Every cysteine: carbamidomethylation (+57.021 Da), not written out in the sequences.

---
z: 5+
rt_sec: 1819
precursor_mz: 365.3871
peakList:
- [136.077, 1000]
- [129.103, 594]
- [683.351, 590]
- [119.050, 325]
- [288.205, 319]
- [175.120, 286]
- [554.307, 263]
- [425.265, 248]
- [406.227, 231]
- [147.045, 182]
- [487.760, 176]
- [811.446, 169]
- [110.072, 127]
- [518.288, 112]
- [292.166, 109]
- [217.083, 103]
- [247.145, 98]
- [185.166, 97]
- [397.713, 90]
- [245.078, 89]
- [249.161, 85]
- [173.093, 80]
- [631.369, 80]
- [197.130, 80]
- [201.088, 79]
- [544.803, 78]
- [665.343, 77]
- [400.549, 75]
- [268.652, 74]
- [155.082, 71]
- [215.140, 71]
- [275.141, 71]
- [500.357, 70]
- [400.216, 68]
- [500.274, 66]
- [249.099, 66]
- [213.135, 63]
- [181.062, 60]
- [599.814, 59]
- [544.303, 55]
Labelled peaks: y1 (175.120) | y2 (288.205) | y3 (425.265) | y3++ (213.135) | y4 (554.307) | y5 (683.351) | y6 (811.446) | y6++ (406.227) | y7++ (487.760) | y8++ (544.303) | b2 (292.166) | y4-H2O++ (268.652) | y5-H2O (665.343) | y6-NH3++ (397.713) | y9-H2O++ (599.814) | b2-NH3 (275.141) | internal EA-CO (173.093) | internal EA (201.088) | internal DE-CO (217.083) | internal DE (245.078) | imm. H (110.072) | imm. Y (136.077)
Best hit: YKDEAQ(+0.98)LYKEEHLR - 95%
Modifications: deamidation on Q6
Mass error: +5.1 ppm
From protein: Exocyst complex component 3 (EXOC3, O60645)
Neutral mass: 1821.899 Da

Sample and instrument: Species of origin: Homo sapiens. Cleavage enzyme: trypsin. Fragment ions were generated by HCD.